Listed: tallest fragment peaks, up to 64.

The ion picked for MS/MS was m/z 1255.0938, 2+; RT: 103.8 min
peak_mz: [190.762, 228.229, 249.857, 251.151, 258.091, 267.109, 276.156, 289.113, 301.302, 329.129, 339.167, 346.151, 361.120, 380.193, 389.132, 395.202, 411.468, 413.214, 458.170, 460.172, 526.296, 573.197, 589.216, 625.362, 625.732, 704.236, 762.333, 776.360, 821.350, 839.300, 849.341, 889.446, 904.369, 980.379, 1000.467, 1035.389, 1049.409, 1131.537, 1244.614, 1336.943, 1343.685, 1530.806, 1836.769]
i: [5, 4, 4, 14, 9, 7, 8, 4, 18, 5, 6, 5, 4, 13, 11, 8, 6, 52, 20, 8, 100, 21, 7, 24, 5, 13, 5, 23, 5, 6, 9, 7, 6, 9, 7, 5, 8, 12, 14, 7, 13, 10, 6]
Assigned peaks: y2 +EK 276.156; y3 +H 413.214; y4 +L 526.296; y5 +V 625.362; y6 +C[Trioxidation] 776.360; y7 +L 889.446; y9 +NQ 1131.537; y10 +L 1244.614; y11 +V 1343.685; b3 +MPC[Carbamidomethyl] 389.132; b4 +A 460.172; b5 +E 589.216; b6 +D 704.236; b8 +YL 980.379; y3-H2O 395.202; y8-NH3 1000.467; b9-H2O 1049.409; LH internal 251.151; PC[Carbamidomethyl] internal 258.091; HE internal 267.109; PC[Carbamidomethyl]A internal 329.129; C[Carbamidomethyl]AE internal 361.120; LHE internal 380.193; PC[Carbamidomethyl]AE internal 458.170; PC[Carbamidomethyl]AED internal 573.197
Top candidate: MPC[Carbamidomethyl]AEDYLSVVLNQLC[Trioxidation]VLHEK
Confidence in the match: probable
Mods: carbamidomethylation on C3 and trioxidation on C16
Intensity explained: 78%
Bonds covered: 14 of 20
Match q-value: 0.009
Organism: Homo sapiens
Order not fixed by the main ion series: M1-C3, Y7-L8, S9-V10, N13-Q14, E20-K21

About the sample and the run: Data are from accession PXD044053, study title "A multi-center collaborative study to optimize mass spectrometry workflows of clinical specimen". Biological source: Homo sapiens. Protein cleavage by trypsin. Acquired with HCD fragmentation.